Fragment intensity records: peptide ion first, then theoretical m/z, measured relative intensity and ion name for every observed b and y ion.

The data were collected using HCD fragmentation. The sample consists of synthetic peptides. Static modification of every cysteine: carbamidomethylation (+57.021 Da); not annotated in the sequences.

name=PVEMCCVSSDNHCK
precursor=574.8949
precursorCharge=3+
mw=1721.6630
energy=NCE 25
No.,m/z,rel_int,Ion
1,147.1128,62,y1
2,197.1284,393,b2
3,279.6263,38,y4 2+
4,307.1435,158,y2
5,326.1711,166,b3
6,380.6558,67,y6 2+
7,424.1718,246,y7 2+
8,444.2024,59,y3
9,457.2115,93,b4
10,473.7060,43,y8 2+
11,558.2453,103,y4
12,617.2422,140,b5
13,633.7366,177,y10 2+
14,673.2722,106,y5
15,699.2569,260,y11 2+
16,760.3043,275,y6
17,763.7782,999,y12 2+
18,777.2728,210,b6
19,813.3124,369,y13 2+
20,847.3363,702,y7
21,946.4047,135,y8
22,1106.4353,48,y9
23,1266.4661,44,y10

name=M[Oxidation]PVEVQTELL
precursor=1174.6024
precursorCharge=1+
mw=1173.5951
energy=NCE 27
No.,m/z,rel_int,Ion
1,344.1638,491,b3
2,473.2065,935,b4
3,572.2748,999,b5
4,700.3334,913,b6
5,801.3811,262,b7
6,930.4237,748,b8
7,1043.5078,829,b9

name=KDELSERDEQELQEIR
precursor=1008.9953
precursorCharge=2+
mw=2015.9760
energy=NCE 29
No.,m/z,rel_int,Ion
1,175.1190,157,y1
2,288.2030,282,y2
3,373.1718,14,b3
4,417.2456,22,y3
5,545.3042,29,y4
6,680.3047,15,b11 2+
7,702.3304,20,b6
8,722.8550,22,y11 2+
9,736.8468,13,b12 2+
10,766.3710,30,y12 2+
11,787.4308,16,y6
12,800.8761,44,b13 2+
13,822.9130,166,y13 2+
14,858.4316,33,b7
15,865.3974,52,b14 2+
16,887.4343,999,y14 2+
17,915.4894,60,y7
18,921.9395,39,b15 2+
19,944.9478,84,y15 2+
20,973.4585,125,b8
21,1044.5320,116,y8
22,1102.5011,37,b9
23,1159.5590,37,y9
24,1359.6023,21,b11

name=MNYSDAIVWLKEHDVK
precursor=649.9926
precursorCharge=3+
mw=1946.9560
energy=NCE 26
No.,m/z,rel_int,Ion
1,147.1128,53,y1
2,246.0907,410,b2
3,246.1812,166,y2
4,409.1540,56,b3
5,498.2671,24,y4
6,527.7877,19,y8 2+
7,577.3218,67,y9 2+
8,633.8639,29,y10 2+
9,669.3824,141,y11 2+
10,726.8959,247,y12 2+
11,755.4046,58,y6
12,770.4119,658,y13 2+
13,851.9436,999,y14 2+
14,868.4887,86,y7
15,901.4326,46,b15 2+
16,908.9650,629,y15 2+
17,1054.5680,151,y8
18,1153.6365,99,y9

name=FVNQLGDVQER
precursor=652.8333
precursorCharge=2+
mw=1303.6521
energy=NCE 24
No.,m/z,rel_int,Ion
1,175.1190,379,y1
2,247.1441,247,b2
3,361.1870,315,b3
4,432.2201,226,y3
5,489.2456,295,b4
6,529.7649,325,y9 2+
7,579.2991,183,y10 2+
8,602.3297,270,b5
9,646.3155,755,y5
10,659.3511,239,b6
11,703.3369,999,y6
12,816.4210,548,y7
13,944.4796,243,y8
14,1058.5225,258,y9

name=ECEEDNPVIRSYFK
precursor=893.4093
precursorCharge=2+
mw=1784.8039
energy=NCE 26
No.,m/z,rel_int,Ion
1,147.1128,300,y1
2,290.0805,262,b2
3,294.1812,479,y2
4,419.1231,100,b3
5,457.2445,77,y3
6,544.2766,84,y4
7,548.1657,68,b4
8,562.3166,101,y9 2+
9,663.1926,336,b5
10,665.2906,74,b11 2+
11,684.3513,75,y11 2+
12,700.3777,598,y5
13,748.8726,197,y12 2+
14,777.2356,76,b6
15,813.4617,239,y6
16,820.3565,115,b13 2+
17,828.8879,403,y13 2+
18,1009.5829,999,y8
19,1123.6259,777,y9
20,1238.6528,115,y10
21,1492.6373,291,b12

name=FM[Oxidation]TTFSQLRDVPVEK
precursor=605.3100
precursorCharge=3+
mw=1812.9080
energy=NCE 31
No.,m/z,rel_int,Ion
1,147.1128,223,y1
2,276.1554,236,y2
3,295.1111,257,b2
4,375.2238,30,y3
5,396.1588,44,b3
6,472.2766,312,y4
7,478.2822,9,y8 2+
8,497.2065,8,b4
9,542.3115,10,y9 2+
10,571.3450,154,y5
11,585.8275,151,y10 2+
12,622.2924,12,b10 2+
13,659.3617,249,y11 2+
14,686.3719,23,y6
15,709.8856,346,y12 2+
16,720.3530,13,b12 2+
17,760.4094,999,y13 2+
18,833.9271,146,y14 2+
19,842.4730,32,y7
20,955.5571,13,y8
21,1170.6477,47,y10
22,1317.7162,40,y11
23,1342.6460,9,b11